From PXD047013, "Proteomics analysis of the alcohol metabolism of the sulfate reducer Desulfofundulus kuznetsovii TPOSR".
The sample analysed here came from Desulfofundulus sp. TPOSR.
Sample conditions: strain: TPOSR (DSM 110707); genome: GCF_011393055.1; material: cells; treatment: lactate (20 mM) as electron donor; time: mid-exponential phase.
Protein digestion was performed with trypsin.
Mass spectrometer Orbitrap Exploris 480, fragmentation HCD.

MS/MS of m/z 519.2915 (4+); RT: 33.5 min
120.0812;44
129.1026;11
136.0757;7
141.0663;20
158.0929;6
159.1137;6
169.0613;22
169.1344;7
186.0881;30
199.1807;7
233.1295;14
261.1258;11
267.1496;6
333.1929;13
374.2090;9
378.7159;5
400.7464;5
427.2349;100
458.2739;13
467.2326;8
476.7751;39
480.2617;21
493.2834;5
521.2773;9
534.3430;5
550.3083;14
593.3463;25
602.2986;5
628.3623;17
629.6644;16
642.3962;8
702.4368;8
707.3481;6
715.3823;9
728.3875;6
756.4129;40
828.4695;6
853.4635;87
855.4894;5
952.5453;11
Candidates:
- LLGKGDMLFFPVGAPKPMR	probable
Molecular formula: C97H156N24O22S2 | Calculated monoisotopic mass: 2073.1267 Da | Mass error: +4.9 ppm | Backbone bonds with an ion: 7 of 18 | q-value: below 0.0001 | Protein: DNA segregation ATPase FtsK/SpoIIIE, S-DNA-T family (SAMN02745219_00374, A0A1M6BB59) | Location: 619-637
Peak annotations:
F immonium: 120.0812
y1-NH3+: 158.0929
a2+: 199.1807
y7++: 378.7159
y9++: 476.7751
y10++: 550.3083
y5+: 628.3623
b7+: 715.3823
y7+: 756.4129
b8+: 828.4695
y8+: 855.4894
y9+: 952.5453